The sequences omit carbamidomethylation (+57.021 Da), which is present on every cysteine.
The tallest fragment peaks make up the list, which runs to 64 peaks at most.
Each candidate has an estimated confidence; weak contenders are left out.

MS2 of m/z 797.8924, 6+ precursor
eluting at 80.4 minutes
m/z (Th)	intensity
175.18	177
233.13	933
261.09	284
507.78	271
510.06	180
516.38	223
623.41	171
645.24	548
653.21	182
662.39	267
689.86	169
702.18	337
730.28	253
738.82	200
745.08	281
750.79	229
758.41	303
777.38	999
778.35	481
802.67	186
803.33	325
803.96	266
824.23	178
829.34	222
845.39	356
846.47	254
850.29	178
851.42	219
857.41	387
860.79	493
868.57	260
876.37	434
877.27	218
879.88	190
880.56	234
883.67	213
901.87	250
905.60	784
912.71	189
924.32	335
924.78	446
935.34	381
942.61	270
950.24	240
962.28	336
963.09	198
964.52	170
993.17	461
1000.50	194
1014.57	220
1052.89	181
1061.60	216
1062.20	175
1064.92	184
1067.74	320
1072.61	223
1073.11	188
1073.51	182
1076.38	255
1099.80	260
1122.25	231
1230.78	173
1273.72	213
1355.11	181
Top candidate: LFQLNREVDDLEQWIAEREVVAGSHELGQDYEHVTMLQER
P(correct): 90%
Alternatives: none in contention
PTMs: none; Precursor mass error: -0.8 ppm; Share of listed intensity explained: 28%; From protein: Spectrin beta chain, non-erythrocytic 1 (SPTBN1, Q01082); Position in protein: 1700-1739; Species: Homo sapiens; Observed mass: 4781.311 Da; Residues the ladder does not order: L1-F2, Q3-V8, D9-Q13, W14-A22, G23-S24, E26-L27, G28-H33, T35-E39
Peak identities: {"175.18": "y1", "777.38": "y6", "876.37": "y7", "803.33": "y13^2", "924.32": "y15^2", "993.17": "y16^2", "1064.92": "y18^2", "1061.60": "y27^3", "261.09": "b2", "1000.50": "b8", "233.13": "a2", "778.35": "y6 iso1", "877.27": "y7 iso1"}

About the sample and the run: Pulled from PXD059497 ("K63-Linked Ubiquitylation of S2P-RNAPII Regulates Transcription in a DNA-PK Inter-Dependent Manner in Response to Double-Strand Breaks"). Organism(s): Homo sapiens. Sample conditions: strain: U2OS; material: cell lysate immunoprecipitate; treatment: untreated control; antibody: control IgG; extract: immunoprecipitation, on-bead digestion. The digesting enzyme was trypsin. MS2 spectra: HCD, acquired on Orbitrap Fusion Lumos. MS2 resolution: low (0.5 m/z tolerance).